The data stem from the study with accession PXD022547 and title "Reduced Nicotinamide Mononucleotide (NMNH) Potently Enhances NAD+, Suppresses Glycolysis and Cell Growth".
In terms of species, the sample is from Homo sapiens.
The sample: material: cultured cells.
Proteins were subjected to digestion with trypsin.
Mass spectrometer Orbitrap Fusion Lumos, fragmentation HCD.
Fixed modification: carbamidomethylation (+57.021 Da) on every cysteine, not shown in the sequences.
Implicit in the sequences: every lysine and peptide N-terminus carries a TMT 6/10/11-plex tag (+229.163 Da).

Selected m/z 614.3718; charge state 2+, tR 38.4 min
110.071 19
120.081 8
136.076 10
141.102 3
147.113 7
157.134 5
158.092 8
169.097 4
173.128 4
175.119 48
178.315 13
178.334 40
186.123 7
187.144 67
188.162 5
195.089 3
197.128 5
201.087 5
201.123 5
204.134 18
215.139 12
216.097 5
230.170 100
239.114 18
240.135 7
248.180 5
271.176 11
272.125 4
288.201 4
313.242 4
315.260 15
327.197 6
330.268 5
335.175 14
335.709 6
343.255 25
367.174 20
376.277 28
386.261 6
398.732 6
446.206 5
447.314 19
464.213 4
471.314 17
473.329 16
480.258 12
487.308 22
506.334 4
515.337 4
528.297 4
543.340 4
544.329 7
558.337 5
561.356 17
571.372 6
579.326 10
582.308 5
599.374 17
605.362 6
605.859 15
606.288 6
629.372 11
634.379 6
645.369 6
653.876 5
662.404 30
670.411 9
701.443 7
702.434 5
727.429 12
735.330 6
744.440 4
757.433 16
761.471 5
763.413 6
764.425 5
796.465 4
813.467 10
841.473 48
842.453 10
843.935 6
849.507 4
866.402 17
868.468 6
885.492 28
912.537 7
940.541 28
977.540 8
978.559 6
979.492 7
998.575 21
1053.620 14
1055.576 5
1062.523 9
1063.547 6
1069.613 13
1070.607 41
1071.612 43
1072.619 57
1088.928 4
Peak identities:
y1	175.119
y2	288.201
y5	558.337
y6	629.372
y7	757.433
y8	885.492
b1	343.255
b2	471.314
b3	599.374
b4	670.411
b5	727.429
b6	841.473
b7	940.541
b8	1053.620
y1-NH3	158.092
y2-NH3	271.176
y8-NH3	868.468
a1	315.260
a3	571.372
parent-H2O++	605.362
parent-NH3++	605.859
whole tag	230.170
Putative IDs:
1) LQQAGNVLR (prob. 0.99)
PTMs: only the fixed ones | Calculated monoisotopic mass: 1226.7298 Da | Error: -0.6 ppm | Backbone bonds with an ion: 8 of 8 | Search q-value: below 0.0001 | Protein's organism: Homo sapiens | Residues the ladder does not order: none